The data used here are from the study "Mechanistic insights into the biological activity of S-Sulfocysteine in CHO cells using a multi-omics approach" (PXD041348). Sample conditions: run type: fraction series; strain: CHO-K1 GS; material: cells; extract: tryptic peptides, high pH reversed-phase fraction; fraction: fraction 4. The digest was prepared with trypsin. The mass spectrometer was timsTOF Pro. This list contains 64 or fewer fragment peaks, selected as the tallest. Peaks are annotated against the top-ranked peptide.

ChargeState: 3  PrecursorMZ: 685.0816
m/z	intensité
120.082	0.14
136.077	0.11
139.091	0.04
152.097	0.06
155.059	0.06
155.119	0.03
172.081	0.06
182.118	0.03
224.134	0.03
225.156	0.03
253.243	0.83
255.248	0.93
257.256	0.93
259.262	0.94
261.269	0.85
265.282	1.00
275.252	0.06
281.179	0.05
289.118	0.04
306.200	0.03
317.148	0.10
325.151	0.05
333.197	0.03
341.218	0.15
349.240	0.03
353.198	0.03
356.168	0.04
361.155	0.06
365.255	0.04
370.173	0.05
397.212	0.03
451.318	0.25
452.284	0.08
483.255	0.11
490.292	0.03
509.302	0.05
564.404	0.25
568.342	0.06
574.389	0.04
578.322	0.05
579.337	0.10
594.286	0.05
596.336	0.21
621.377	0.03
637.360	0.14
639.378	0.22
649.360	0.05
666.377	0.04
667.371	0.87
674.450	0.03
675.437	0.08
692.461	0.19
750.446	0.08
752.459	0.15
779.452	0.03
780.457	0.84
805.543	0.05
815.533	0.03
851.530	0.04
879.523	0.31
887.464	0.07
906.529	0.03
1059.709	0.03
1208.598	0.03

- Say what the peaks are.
  451.318  y1
564.404  y2
692.461  y3
805.543  y4
452.284  b1
509.302  b2
596.336  b3
667.371  b4
780.457  b5
879.523  b6
674.450  y3-H2O
675.437  y3-NH3
578.322  b3-H2O
649.360  b4-H2O
568.342  a3
639.378  a4
752.459  a5
851.530  a6
370.173  int(PTGN)
483.255  int(PTGNL)
120.082  Imm-F

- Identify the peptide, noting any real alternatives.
  (tmtpro)-FGSALVPTGNLQLK(tmtpro)
Certainty: almost certain, 99%

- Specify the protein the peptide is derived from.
  Queuine tRNA-ribosyltransferase catalytic subunit 1 (Qtrt1, A0A8C2L9L8), residues 306 to 319 (not unique: other genes encoding it, 2).

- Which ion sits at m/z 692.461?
  The identity of the m/z 692.461 peak is y3: the last 3 residues (QLK), charge 1+.

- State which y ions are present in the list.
  y1, y2, y3 and y4.